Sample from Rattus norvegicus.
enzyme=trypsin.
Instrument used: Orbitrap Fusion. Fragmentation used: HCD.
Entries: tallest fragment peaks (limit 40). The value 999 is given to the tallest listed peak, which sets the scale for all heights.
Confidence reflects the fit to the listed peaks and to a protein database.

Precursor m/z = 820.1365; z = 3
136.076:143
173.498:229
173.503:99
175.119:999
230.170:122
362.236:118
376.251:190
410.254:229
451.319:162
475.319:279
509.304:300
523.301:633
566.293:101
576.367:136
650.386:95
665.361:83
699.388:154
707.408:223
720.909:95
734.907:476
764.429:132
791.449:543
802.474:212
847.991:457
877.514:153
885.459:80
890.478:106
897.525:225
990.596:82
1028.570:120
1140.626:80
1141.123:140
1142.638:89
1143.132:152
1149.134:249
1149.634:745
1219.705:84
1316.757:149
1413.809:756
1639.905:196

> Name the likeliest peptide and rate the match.
1) [+304.2071]-GITSRPEPPSAAILVVYLDR [99%]

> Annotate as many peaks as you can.
175.119 (y1) | 566.293 (y4) | 665.361 (y5) | 764.429 (y6) | 877.514 (y7) | 990.596 (y8) | 1219.705 (y11) | 1316.757 (y12) | 1413.809 (y13) | 707.408 (y13 2+) | 1639.905 (y15) | 362.236 (b1) | 475.319 (b2) | 576.367 (b3) | 410.254 (b5 2+) | 523.301 (b7 2+) | 1142.638 (b8) | 699.388 (b11 2+) | 734.907 (b12 2+) | 791.449 (b13 2+) | 847.991 (b14 2+) | 897.525 (b15 2+) | 802.474 (b5-NH3) | 1028.570 (b7-NH3) | 136.076 (Y immonium)

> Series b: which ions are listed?
b1, b2, b3, b5, b7, b8, b11, b12, b13, b14 and b15.

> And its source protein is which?
Extended synaptotagmin-1 (Esyt1, Q9Z1X1), residues 459 to 478.